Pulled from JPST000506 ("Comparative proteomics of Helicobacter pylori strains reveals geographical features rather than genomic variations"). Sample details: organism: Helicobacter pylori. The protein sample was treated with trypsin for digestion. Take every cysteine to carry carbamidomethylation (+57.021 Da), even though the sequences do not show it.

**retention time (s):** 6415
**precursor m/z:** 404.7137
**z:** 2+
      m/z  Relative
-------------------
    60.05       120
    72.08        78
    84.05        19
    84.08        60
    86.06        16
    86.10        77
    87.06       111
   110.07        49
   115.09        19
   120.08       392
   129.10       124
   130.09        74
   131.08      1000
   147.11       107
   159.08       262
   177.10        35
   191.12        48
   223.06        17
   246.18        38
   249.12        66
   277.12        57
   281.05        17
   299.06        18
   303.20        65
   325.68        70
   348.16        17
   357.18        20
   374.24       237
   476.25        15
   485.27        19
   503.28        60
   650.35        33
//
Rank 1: SAFEAGVK (high, 99%)
Mods: none
Elemental formula: C36H57N9O12
Mass error: +0.2 ppm
Explained intensity: 87%
Backbone bonds with an ion: 6 of 7
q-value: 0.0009
Measured neutral mass: 807.413 Da
Peak identities: a2 131.08 | immonium F 120.08 | b2 159.08 | y4 374.24 | y1-H2O 129.10 | a1 60.05 | y1 147.11 | immonium V 72.08 | y1-NH3 130.09 | y6 2+ 325.68 | int(FE-CO) 249.12 | y3 303.20 | y5 503.28 | immonium K-NH3 84.08 | int(FE) 277.12 | y2 246.18 | y6 650.35 | int(EAGV) 357.18 | y5-H2O 485.27 | immonium E-H2O 84.05 | int(AFE) 348.16